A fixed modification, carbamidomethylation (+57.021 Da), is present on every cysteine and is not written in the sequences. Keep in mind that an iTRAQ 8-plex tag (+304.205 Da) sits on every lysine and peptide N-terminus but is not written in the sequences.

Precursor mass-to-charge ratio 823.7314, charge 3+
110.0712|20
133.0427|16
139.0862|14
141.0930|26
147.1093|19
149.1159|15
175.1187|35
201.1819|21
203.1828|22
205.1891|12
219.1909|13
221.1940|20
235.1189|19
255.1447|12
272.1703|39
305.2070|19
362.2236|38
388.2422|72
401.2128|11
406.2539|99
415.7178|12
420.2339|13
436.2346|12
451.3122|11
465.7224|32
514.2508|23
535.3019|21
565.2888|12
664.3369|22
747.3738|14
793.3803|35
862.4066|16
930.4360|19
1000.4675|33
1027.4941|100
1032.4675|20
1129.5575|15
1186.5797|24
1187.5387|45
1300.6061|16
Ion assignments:
1027.49: y8
406.25: b1
1187.54: y9
175.12: y1
793.38: y6
1000.47: y17-CH4SO^2+
465.72: y7^2+
514.25: y8^2+
664.34: y5
535.30: y4
1032.47: y17^2+
110.07: imm H
930.44: y7
235.12: int PH
1300.61: y10
133.04: imm C(cam)
436.23: y3
Top candidate: TPPTM[Oxidation]SSFLCPHEEVFNR
Confidence: 80%
Close rivals: TP[Oxidation]PTMSSFLCPHEEVFNR (10%); TPP[Oxidation]TMSSFLCPHEEVFNR (10%)
Localization is not certain.
Measured neutral mass: 2468.172 Da

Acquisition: The sample comes from Penaeus vannamei. Sample details: material: hepatopancreas; treatment: white spot syndrome virus infection; time: 12 h post infection. For digestion, trypsin was used. Acquisition instrument: Q Exactive HF.